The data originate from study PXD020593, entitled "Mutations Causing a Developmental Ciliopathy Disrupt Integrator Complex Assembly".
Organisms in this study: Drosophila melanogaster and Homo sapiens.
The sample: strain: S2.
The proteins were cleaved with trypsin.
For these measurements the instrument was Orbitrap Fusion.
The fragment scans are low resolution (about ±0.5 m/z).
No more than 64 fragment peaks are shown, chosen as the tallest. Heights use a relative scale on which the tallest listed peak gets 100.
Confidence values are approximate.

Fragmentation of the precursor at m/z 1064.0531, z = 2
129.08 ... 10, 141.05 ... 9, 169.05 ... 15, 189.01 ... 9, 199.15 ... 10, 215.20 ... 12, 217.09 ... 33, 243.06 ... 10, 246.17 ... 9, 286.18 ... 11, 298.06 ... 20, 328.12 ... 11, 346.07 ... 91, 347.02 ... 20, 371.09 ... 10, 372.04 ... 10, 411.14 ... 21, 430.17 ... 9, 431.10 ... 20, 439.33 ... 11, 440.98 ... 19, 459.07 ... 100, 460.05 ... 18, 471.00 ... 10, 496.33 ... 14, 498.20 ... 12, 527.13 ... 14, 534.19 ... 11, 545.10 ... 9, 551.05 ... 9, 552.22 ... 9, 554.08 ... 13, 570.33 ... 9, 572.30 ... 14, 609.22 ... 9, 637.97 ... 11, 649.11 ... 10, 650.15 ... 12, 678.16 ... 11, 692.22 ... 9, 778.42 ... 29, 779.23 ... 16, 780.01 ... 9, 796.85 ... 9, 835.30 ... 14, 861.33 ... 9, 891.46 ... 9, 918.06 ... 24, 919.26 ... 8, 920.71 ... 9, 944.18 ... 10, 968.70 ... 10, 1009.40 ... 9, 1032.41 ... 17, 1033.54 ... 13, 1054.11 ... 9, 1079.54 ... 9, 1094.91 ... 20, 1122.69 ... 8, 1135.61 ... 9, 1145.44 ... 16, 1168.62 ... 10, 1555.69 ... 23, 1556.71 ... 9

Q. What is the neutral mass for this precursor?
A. With 1.00728 as the proton mass, (m/z − 1.00728) × 2 = 2126.092 Da.

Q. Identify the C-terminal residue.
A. Lysine (K)

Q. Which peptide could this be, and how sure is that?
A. SEEILPAEILNGLVDSNWK
Confidence: 0.99

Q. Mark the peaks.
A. 459.07 (b4), 346.07 (b3), 217.09 (b2), 778.42 (y14++), 1555.69 (y14), 431.10 (a4), 440.98 (b4-H2O), 460.05 (b4 iso1), 1032.41 (y9), 1145.44 (y10), 572.30 (b5), 554.08 (b5-H2O), 1033.54 (y9 iso1), 534.19 (y4), 328.12 (b3-H2O), 129.08 (y1-H2O), 649.11 (y5), 199.15 (b2-H2O), 861.33 (y7), 430.17 (y3-NH3), 1556.71 (y14 iso1), 189.01 (a2), 891.46 (y16++)

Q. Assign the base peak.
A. The peak at m/z 459.07 is the ion b4, which here means the first 4 residues (SEEI), charge 1+.

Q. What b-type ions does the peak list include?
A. b2, b3, b4 and b5.

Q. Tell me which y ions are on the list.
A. y4, y5, y7, y9, y10, y14 and y16.

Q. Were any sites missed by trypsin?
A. No missed cleavages.